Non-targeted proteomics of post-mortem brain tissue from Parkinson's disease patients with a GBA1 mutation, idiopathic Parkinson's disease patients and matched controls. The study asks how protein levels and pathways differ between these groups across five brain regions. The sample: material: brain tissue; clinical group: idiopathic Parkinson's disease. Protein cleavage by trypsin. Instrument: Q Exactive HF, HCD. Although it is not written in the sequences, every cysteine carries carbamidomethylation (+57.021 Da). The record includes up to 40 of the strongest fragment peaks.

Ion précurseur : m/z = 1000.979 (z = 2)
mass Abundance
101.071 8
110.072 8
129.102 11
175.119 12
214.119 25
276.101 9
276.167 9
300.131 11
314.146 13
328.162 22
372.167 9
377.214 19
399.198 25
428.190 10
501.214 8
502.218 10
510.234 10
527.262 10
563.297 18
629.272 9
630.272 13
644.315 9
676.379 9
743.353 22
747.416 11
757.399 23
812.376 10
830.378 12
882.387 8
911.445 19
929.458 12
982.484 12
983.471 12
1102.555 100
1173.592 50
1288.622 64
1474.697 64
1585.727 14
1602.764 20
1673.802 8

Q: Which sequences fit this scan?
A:
  VNNAQWDAPEEALWTTR: almost certain

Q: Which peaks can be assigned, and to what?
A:
101.071: Imm-Q
175.119: y1
214.119: b2
276.167: y2
300.131: int NNA
314.146: int NAQ
328.162: b3
377.214: y3
399.198: b4
428.190: int NNAQ
501.214: int AQWD
510.234: b5-17
527.262: b5
563.297: y4
676.379: y5
747.416: y6
1102.555: y9
1173.592: y10
1288.622: y11
1474.697: y12
1585.727: y13-17
1602.764: y13
1673.802: y14